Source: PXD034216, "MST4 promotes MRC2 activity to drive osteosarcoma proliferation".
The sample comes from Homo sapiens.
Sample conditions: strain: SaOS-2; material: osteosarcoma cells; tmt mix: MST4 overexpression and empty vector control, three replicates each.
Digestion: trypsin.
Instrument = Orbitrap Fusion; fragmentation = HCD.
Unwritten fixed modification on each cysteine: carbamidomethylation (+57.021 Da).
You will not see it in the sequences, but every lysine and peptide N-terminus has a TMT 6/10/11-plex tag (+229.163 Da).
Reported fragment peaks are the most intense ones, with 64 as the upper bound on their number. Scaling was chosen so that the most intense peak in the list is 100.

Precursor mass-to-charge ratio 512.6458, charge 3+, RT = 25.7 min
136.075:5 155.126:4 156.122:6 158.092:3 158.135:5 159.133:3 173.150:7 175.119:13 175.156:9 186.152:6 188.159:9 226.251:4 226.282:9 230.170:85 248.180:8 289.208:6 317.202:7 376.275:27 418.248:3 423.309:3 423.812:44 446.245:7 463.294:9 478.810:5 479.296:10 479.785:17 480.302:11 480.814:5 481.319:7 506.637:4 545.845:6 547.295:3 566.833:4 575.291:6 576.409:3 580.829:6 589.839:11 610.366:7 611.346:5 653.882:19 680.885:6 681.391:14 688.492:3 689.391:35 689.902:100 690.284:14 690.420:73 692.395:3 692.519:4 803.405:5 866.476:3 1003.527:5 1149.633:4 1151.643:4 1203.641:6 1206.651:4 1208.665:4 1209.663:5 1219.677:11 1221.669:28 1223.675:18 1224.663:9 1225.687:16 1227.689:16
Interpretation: SEEDLKK, 50% / SEEDIKK, 50%
The sequence fits with Ile and with Leu.
Fragment annotation for the first candidate: 230.17 is cleaved tag, 289.21 is a1, 317.20 is b1, 376.28 is y1, 418.25 is a2, 423.81 is y3(2+), 446.25 is b2, 481.32 is y4(2+), 506.64 is precursor-18(3+), 545.85 is y5(2+), 547.30 is a3, 575.29 is b3, 580.83 is b6(2+), 610.37 is y6(2+), 803.41 is b5